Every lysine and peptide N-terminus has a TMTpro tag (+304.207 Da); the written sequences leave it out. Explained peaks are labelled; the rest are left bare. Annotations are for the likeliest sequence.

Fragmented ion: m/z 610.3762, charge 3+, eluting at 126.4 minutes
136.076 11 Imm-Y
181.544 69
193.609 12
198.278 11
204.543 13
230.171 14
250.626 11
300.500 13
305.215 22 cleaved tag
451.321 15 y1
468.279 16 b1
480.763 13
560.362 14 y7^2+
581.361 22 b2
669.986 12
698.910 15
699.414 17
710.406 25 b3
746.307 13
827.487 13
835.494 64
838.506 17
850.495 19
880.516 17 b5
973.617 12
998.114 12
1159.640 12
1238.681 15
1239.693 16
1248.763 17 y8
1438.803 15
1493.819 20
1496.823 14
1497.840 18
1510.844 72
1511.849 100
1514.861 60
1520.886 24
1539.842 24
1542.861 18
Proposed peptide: YLELGITQRK
Assignment confidence: good, 90%
Mods: only the fixed ones
Formula: C71[13C]14H143N17[15N]4O22
Share of listed intensity explained: 17%
From protein: Protein bassoon (Bsn, O88737)
Location: 2987-2996
Taxon: Mus musculus
Order not fixed by the main ion series: L4-G5, I6-R9

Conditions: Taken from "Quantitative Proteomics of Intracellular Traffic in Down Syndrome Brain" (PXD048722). Sample origin: Mus musculus. Experimental condition: strain: Ts65Dn x B6C3F1 offspring; material: cerebral cortex synaptic fraction; extract: Triton-insoluble synaptic fraction. The proteins underwent trypsin digestion. Instrument used: Orbitrap Fusion.